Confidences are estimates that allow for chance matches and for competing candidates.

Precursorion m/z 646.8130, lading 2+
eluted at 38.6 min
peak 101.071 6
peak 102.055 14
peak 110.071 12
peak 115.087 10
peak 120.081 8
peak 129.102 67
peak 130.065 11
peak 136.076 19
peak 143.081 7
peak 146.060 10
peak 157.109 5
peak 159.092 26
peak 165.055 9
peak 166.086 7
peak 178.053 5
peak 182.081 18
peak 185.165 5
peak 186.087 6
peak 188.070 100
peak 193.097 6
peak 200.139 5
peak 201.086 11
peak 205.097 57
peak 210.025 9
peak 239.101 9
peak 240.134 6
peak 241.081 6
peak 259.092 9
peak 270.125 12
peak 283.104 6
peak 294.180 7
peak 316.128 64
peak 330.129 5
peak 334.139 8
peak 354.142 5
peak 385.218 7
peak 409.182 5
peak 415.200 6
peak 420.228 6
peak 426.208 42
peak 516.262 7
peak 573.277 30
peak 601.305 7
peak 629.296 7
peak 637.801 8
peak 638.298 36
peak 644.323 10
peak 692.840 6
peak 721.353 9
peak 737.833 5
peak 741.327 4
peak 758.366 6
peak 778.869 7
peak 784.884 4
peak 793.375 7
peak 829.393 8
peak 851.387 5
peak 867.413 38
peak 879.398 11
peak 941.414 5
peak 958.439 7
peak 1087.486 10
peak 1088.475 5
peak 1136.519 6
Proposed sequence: RGPDGLSRGC[Carbamidomethyl]AF 90%
Theoretical neutral mass: 1291.6092 Da
Mass error: +1.8 ppm
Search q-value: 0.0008
Precursor neutral mass: 1291.611 Da
Peak annotations: immonium F (120.081), y1 (166.086), b4-NH3 (409.182), b8^2 (420.228), b4 (426.208), prec-H2O^2 (637.801), prec-NH3^2 (638.298), y8 (867.413), y11 (1136.519)

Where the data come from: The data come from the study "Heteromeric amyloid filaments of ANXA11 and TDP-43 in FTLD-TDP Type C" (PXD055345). Derived from Homo sapiens. Conditions of this sample: material: prefrontal cortex, sarkosyl-insoluble filament extract; clinical group: FTLD-TDP type C; extract: sarkosyl-insoluble, chymotrypsin digest; fraction: 3. The digesting enzyme was chymotrypsin. Spectra were recorded on Q Exactive Plus using HCD fragmentation.